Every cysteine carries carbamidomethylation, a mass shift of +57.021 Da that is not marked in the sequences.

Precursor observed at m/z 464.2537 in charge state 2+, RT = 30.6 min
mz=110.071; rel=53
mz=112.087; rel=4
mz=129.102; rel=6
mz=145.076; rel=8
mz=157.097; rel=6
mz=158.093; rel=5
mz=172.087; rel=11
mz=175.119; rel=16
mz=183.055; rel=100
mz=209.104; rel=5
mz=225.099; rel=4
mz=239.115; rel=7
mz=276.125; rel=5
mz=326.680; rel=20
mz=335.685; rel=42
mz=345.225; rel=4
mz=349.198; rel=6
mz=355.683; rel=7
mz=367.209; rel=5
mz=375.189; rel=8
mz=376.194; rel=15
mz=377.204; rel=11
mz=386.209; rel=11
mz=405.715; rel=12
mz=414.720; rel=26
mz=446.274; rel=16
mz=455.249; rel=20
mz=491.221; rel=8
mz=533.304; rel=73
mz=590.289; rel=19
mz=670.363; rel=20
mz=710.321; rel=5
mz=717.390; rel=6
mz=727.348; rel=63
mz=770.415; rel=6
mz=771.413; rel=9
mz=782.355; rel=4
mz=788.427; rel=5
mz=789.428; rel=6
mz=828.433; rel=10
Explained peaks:
y_1+: 175.119
y_3+: 345.225
y_4+: 446.274
y_5+: 533.304
y_6+: 670.363
y_6++: 335.685
y_7+: 771.413
y_7++: 386.209
y_8+: 828.433
y_8++: 414.720
b_2+: 157.097
y_1-NH3+: 158.093
y_6-H2O++: 326.680
y_8-H2O++: 405.715
a_2+: 129.102
parent-H2O++: 455.249
internal HS: 225.099
internal TH: 239.115
imm(H): 110.071
imm(R-NH3): 112.087
Possible identities:
* VGTHSTLGR - very strong
Mass error: -0.6 ppm; Explained intensity: 55%; Source protein: Large ribosomal subunit protein uL4 (rplD, A0A857DH75); Residues: 46-54; Protein's organism: Dehalobacter restrictus; Observed mass: 926.493 Da

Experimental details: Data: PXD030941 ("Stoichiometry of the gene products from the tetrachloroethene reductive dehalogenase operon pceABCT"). The origin of the sample is Dehalobacter restrictus. The protease used was trypsin. These are HCD spectra acquired on Orbitrap Exploris 480.